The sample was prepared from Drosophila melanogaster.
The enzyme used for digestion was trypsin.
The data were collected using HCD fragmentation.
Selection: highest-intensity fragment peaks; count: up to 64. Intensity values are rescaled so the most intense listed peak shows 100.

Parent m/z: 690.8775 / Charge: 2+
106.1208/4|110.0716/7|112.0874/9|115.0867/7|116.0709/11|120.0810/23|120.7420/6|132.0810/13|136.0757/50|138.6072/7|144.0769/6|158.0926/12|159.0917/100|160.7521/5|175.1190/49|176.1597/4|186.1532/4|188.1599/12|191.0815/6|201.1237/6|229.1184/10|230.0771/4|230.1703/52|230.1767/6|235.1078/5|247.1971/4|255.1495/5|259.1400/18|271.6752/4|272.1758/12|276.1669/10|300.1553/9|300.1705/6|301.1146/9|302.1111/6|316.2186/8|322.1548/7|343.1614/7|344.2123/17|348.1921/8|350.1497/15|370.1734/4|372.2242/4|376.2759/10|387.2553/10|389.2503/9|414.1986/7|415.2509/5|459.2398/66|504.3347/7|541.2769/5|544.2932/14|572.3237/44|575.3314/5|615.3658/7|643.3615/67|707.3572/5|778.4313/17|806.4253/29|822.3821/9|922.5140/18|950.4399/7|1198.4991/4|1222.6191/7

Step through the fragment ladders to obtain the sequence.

The precursor at m/z 690.8775 with charge 2+ has a neutral mass of 1379.740 Da.

Reading from the C-terminal end, the y series starts at water plus a proton (19.018):
y1 175.1190: +156.1012 = R
y2 276.1669: +101.0479 = T
y3 389.2503: +113.0834 = L/I
y4 575.3314: +186.0811 = W
y? 922.5140: +347.1826 = residues left unassigned
From the last y ion to the whole peptide (MH+): 458.23 = possibly D + N, after taking off the terminal +229.16

Starting from a proton (1.007), the b series reads from the N-terminus:
b1 344.2123: +343.2050 = N with the terminal +229.16
b2 459.2398: +115.0275 = D
b3 572.3237: +113.0839 = L/I
b4 643.3615: +71.0378 = A
b5 806.4253: +163.0638 = Y

The matched sequence, [+229.1629]-NDLAYWLTR, has a theoretical mass of 1379.740 Da. Note that the steps do not separate L from I.

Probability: 0.99
Annotated peaks: immonium R-NH3 (112.09); immonium Y (136.08); y1-NH3+ (158.09); immonium W (159.09); y1+ (175.12); internal DL-CO (201.12); internal DL (229.12); cleaved tag (230.17); internal AY (235.11); y2-NH3+ (259.14); internal WL-CO (272.18); y2+ (276.17); internal DLA (300.16); internal WL (300.17); a1+ (316.22); internal YW-CO (322.15); b1+ (344.21); internal LAY (348.19); internal YW (350.15); y3-NH3+ (372.22); y3+ (389.25); b2+ (459.24); b3+ (572.32); y4+ (575.33); a4+ (615.37); b4+ (643.36); a5+ (778.43); b5+ (806.43); y7+ (922.51)